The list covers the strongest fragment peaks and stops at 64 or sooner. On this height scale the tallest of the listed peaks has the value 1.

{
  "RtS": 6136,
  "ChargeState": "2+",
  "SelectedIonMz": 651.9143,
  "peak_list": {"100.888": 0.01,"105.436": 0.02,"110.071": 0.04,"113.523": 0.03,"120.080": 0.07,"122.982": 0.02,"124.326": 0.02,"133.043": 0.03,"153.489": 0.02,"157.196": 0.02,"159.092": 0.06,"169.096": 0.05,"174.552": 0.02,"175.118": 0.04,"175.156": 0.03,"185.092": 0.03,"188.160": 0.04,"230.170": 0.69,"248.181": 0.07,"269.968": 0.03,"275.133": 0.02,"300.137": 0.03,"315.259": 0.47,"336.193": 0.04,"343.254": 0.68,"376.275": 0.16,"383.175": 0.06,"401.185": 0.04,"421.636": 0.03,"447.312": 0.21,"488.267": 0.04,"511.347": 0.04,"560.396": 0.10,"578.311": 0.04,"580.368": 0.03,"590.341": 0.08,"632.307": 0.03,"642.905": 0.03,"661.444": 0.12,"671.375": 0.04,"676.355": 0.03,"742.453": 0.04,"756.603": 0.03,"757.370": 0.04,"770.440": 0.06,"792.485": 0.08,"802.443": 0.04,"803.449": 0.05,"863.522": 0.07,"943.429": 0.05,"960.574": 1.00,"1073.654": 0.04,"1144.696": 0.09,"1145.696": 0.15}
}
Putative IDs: {"(tmt)-IPAMTIAK(tmt)": "99%"}
Molecular formula: C54[13C]8H109N11[15N]2O14S | Intensity explained: 70% | Backbone bonds with an ion: 7 of 7 | Protein: 60 kDa heat shock protein, mitochondrial (A0ABI7YC12) | Location: 464-471 | Protein's organism: Felis catus | Neutral mass: 1301.814 Da | Stretches of unproven order: none
Ions assigned: 169.096 int(PA), 230.170 whole tag, 300.137 int(PAM), 315.259 a1, 343.254 b1, 376.275 y1, 401.185 int(PAMT), 447.312 y2, 511.347 b3, 560.396 y3, 642.905 precursor-H2O 2+, 661.444 y4, 792.485 y5, 863.522 y6, 960.574 y7

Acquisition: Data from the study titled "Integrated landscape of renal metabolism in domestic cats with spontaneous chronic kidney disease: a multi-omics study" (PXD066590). Organism(s): Felis catus. Experimental condition: material: kidney medulla. The protease used was trypsin. Data acquired on Orbitrap Fusion Lumos.